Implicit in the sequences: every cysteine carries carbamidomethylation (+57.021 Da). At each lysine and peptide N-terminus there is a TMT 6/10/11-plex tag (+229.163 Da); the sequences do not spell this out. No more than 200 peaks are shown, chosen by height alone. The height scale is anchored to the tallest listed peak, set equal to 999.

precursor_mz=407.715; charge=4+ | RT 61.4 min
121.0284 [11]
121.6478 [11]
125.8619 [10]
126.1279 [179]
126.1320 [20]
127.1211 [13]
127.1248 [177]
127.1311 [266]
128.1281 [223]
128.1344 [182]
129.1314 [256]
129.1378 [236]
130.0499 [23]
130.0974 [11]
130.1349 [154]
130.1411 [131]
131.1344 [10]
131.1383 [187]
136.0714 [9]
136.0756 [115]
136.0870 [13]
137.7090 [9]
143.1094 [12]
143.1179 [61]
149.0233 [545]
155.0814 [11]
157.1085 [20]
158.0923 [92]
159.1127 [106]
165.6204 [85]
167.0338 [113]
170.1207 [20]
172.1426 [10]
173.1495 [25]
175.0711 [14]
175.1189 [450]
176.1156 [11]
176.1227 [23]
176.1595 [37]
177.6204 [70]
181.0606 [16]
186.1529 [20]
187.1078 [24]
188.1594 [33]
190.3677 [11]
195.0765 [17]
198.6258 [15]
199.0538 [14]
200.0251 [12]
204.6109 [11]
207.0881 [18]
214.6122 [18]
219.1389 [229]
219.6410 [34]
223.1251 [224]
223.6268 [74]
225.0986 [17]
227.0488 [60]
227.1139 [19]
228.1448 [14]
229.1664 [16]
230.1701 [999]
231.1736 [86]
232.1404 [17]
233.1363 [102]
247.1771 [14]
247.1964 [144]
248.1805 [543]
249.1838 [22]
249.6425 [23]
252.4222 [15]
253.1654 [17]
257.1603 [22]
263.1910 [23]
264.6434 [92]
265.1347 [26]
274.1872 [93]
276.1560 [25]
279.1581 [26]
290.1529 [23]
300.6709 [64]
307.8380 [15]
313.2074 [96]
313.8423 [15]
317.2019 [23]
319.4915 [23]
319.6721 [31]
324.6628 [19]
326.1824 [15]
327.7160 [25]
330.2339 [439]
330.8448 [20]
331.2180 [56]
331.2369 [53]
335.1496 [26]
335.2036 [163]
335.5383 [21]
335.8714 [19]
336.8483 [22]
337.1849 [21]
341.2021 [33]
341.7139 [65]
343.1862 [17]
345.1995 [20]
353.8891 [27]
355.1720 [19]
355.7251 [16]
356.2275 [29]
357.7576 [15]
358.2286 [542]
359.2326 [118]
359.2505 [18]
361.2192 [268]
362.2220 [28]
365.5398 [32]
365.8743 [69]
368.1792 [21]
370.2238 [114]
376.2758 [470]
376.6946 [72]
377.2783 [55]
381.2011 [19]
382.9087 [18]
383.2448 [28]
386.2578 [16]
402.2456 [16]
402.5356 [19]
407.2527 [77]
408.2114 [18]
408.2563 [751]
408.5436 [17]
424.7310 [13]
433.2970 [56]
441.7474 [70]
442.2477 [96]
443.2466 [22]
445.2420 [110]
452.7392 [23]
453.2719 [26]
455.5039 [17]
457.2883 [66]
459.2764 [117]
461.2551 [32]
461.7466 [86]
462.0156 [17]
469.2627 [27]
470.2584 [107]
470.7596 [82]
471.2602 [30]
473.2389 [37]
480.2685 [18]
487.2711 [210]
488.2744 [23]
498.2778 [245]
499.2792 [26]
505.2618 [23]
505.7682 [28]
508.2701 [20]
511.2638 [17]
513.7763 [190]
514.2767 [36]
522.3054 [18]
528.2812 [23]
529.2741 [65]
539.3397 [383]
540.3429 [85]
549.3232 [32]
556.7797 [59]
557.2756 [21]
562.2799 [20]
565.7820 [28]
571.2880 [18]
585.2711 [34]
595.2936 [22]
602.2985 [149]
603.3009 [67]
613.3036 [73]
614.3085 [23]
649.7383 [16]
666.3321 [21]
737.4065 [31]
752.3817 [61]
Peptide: QEDSGLRDHSVR [0.99]
PTMs: only the fixed ones | Matched intensity: 50% | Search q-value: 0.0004 | Protein match: Lipid droplet-regulating VLDL assembly factor AUP1 (AUP1, Q9Y679) | Residues: 79-90 | Protein's organism: Homo sapiens | Observed mass: 1626.831 Da
Peak assignments:
ion	m/z
reporter ion	126.1279
reporter ion	126.1320
reporter ion	127.1211
reporter ion	127.1248
reporter ion	127.1311
reporter ion	128.1281
reporter ion	128.1344
reporter ion	129.1314
reporter ion	129.1378
reporter ion	130.1349
reporter ion	130.1411
reporter ion	131.1344
reporter ion	131.1383
y(1)-H2O	157.1085
y(1)-NH3	158.0923
y(1)	175.1189
y(1) isotope	176.1227
whole tag	230.1701
whole tag isotope	231.1736
y(4)++	249.6425
y(2)-NH3	257.1603
y(2)	274.1872
y(8)+++	313.8423
a(1)	330.2339
a(1) isotope	331.2369
b(1)	358.2286
b(1) isotope	359.2326
y(3)	361.2192
y(3) isotope	362.2220
y(6)-NH3++	376.6946
y(7)++	441.7474
a(2)	459.2764
y(8)-H2O++	461.2551
y(8)-NH3++	461.7466
b(2)-H2O	469.2627
y(8)++	470.2584
y(8)++ isotope	470.7596
y(8)++ 2nd isotope	471.2602
y(4)-H2O	480.2685
b(2)	487.2711
b(2) isotope	488.2744
y(4)	498.2778
y(4) isotope	499.2792
y(9)-NH3++	505.2618
y(9)-NH3++ isotope	505.7682
b(7)++	508.2701
y(9)++	513.7763
y(9)++ isotope	514.2767
b(8)-H2O++	556.7797
y(10)-H2O++	562.2799
b(8)++	565.7820
y(10)++	571.2880
b(3)-NH3	585.2711
y(5)-H2O	595.2936
b(3)	602.2985
b(3) isotope	603.3009
y(5)	613.3036
y(5) isotope	614.3085
y(6)-NH3	752.3817

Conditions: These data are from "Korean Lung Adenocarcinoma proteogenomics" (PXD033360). Taxon: Homo sapiens. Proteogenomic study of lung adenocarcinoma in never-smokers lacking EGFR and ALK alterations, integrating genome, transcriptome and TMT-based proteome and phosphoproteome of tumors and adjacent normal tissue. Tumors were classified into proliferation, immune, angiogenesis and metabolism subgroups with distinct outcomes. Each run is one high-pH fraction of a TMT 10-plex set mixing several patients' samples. Sample conditions: material: lung tissue; clinical group: never-smoker lung adenocarcinoma without EGFR or ALK alteration; extract: tryptic peptides, high-pH reversed-phase fraction, global proteome; fraction: 3. Cleavage enzyme: trypsin. Instrument: Q Exactive; fragmentation: HCD.